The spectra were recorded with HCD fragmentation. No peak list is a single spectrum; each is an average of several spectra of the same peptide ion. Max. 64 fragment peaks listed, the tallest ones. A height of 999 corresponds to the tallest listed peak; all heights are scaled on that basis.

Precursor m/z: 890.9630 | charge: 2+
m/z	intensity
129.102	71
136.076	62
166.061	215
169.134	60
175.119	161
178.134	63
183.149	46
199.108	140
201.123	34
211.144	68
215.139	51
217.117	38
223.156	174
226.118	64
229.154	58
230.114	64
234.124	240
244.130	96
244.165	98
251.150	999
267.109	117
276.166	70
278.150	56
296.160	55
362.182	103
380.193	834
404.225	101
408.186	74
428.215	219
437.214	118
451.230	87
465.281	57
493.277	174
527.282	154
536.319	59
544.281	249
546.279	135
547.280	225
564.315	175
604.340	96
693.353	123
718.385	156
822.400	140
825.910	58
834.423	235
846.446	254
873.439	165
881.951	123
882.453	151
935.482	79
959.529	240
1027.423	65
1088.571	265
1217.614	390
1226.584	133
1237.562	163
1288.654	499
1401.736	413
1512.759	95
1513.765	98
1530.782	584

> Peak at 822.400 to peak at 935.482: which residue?
Subtraction gives 113.082, which matches the residue mass of leucine or isoleucine (L/I) (113.084).

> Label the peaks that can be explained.
y(1): 175.12
y(2): 276.17
y(3): 404.23
y(5): 604.34
y(6): 718.39
y(7): 846.45
y(8): 959.53
y(9): 1088.57
y(10): 1217.61
y(11): 1288.65
y(12): 1401.74
y(13): 1530.78
y(14)²⁺: 834.42
b(2): 251.15
b(3): 380.19
b(4): 493.28
b(5): 564.32
b(6): 693.35
b(7): 822.40
b(8): 935.48
y(13)-H2O: 1512.76
y(14)-NH3²⁺: 825.91
b(3)-H2O: 362.18
a(2): 223.16
a(4): 465.28
a(5): 536.32
parent-H2O²⁺: 881.95
parent-NH3²⁺: 882.45
int(SI): 201.12
int(QT): 230.11
int(HE): 267.11
int(HELA): 451.23
y(13)-H2O 13C: 1513.77

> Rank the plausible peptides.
{"LHELAEELQNSIQTR": 0.99}

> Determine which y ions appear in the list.
y1, y2, y3, y5, y6, y7, y8, y9, y10, y11, y12, y13 and y14.

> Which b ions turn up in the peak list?
b2, b3, b4, b5, b6, b7 and b8.

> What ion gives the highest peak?
The m/z 251.150 peak is b(2), meaning the first 2 residues (LH), charge 1+.